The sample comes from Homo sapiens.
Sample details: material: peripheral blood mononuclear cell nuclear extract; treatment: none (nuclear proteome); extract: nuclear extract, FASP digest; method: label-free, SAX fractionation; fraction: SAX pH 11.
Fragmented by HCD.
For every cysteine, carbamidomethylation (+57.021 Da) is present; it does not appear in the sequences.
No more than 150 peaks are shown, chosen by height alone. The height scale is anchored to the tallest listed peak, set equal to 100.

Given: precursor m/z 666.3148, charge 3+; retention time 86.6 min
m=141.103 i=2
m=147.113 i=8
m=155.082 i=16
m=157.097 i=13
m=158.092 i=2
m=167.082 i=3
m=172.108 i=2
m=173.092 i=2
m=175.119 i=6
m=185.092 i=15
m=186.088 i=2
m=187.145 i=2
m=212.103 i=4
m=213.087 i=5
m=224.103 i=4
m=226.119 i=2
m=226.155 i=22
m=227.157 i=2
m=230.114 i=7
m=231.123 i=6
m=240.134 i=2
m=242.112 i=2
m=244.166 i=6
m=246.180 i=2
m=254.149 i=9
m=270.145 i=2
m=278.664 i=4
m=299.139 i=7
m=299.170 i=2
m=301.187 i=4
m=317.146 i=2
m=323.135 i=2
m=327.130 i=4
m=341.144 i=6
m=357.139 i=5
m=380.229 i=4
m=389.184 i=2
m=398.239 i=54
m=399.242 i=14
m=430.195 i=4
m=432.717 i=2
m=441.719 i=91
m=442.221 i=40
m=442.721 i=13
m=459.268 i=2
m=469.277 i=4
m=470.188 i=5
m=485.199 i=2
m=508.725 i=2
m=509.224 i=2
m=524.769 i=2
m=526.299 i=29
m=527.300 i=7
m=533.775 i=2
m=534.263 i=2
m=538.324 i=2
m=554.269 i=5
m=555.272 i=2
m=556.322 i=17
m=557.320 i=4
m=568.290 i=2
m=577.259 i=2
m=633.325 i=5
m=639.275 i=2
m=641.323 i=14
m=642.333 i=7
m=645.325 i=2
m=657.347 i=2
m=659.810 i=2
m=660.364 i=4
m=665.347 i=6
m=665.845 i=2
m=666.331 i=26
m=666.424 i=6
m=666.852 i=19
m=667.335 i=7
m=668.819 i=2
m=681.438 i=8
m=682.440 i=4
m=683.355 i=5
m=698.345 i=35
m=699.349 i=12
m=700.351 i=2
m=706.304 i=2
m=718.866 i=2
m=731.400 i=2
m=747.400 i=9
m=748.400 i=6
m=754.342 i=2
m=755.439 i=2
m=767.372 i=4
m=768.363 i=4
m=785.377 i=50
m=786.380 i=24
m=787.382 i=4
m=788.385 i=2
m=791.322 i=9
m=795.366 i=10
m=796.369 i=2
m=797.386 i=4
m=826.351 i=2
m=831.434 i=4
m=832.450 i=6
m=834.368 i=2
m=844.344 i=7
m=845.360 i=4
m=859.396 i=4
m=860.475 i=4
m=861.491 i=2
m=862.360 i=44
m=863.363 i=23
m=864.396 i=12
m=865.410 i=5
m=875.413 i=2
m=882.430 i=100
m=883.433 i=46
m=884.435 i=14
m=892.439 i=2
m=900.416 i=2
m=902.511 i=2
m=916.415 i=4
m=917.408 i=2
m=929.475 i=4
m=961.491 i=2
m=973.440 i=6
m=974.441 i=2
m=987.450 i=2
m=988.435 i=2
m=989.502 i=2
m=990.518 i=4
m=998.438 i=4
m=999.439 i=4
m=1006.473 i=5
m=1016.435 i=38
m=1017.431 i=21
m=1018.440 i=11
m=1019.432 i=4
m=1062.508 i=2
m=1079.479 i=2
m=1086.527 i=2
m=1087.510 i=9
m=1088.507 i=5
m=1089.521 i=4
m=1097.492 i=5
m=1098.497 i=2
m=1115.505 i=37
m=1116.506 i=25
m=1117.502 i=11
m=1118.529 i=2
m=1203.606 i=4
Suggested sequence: KMEEESGAPGVPSGN(deam)GAPGPK
Match confidence: 99%
Explained intensity: 72%
Bond coverage: 14 of 20
Protein match: Heterogeneous nuclear ribonucleoprotein M (HNRNPM, P52272)
Organism: Homo sapiens
Measured neutral mass: 1995.923 Da
Stretches of unproven order: K1-E3, E4-G7, P9-G10
Assigned peaks: 147.113 y1, 155.082 PG internal, 157.097 GV internal, 167.082 PS-H2O internal, 185.092 PS internal, 224.103 PSG-H2O internal, 226.119 GAP internal, 226.155 y2-H2O, 227.157 y2-H2O iso1, 242.112 PSG internal, 244.166 y2, 254.149 PGV internal, 301.187 y3, 341.144 N(deam)GAP internal, 357.139 PSGN(deam) internal, 380.229 y4-H2O, 389.184 b3, 398.239 y4, 399.242 y4 iso1, 432.717 y10-H2O++, 441.719 y10++, 442.221 y10++ iso1, 442.721 y10++ iso2, 469.277 y5, 485.199 PSGN(deam)GA internal, 508.725 b10++, 509.224 b10++ iso1, 526.299 y6, 527.300 y6 iso1, 568.290 y13++, 641.323 y7, 698.345 y8, 699.349 y8 iso1, 700.351 y8 iso2, 767.372 y9-H2O, 785.377 y9, 786.380 y9 iso1, 787.382 y9 iso2, 788.385 y9 iso3, 791.322 b7, 834.368 a8, 844.344 b8-H2O, 862.360 b8, 863.363 b8 iso1, 882.430 y10, 883.433 y10 iso1, 884.435 y10 iso2, 988.435 a10, 1016.435 b10, 1017.431 b10 iso1, 1018.440 b10 iso2, 1087.510 a11, 1088.507 a11 iso1, 1089.521 a11 iso2, 1097.492 b11-H2O, 1098.497 b11-H2O iso1, 1115.505 b11, 1116.506 b11 iso1, 1117.502 b11 iso2